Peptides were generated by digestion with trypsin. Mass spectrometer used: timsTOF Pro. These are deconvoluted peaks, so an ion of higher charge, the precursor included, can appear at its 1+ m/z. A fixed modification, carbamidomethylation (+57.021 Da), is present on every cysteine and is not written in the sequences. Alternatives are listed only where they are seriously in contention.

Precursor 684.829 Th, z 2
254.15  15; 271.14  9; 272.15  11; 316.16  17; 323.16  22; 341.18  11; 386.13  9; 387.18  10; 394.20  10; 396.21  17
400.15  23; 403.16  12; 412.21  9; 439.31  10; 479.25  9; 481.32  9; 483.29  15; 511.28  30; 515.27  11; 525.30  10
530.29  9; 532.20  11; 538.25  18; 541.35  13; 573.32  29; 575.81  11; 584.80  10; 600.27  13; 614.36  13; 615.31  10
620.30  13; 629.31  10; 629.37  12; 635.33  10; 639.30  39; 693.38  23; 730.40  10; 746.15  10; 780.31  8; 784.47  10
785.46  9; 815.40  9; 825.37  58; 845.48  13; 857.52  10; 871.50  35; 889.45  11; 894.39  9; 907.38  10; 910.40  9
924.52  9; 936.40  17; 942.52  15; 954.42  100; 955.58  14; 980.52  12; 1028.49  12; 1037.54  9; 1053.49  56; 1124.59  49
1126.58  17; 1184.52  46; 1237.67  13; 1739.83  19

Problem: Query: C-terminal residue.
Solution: Lysine, written K.

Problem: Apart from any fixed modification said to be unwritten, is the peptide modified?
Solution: Nope.

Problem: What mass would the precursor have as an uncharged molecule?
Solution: The value is 1367.643 Da, the product of (m/z − 1.00728) and 2.

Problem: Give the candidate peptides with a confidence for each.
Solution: ALMVEWTDEFK (very high)

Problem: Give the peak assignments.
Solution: [(316.16, "b3"), (403.16, "internal WTD"), (538.25, "y4"), (639.30, "y5"), (825.37, "y6"), (936.40, "y7-18"), (954.42, "y7"), (1053.49, "y8"), (1184.52, "y9")]

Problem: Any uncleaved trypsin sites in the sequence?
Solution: There are none.

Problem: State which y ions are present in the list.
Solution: y4, y5, y6, y7, y8 and y9.

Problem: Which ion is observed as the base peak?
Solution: m/z: 954.42 | Ion: y7 | Description: the last 7 residues (EWTDEFK), charge 1+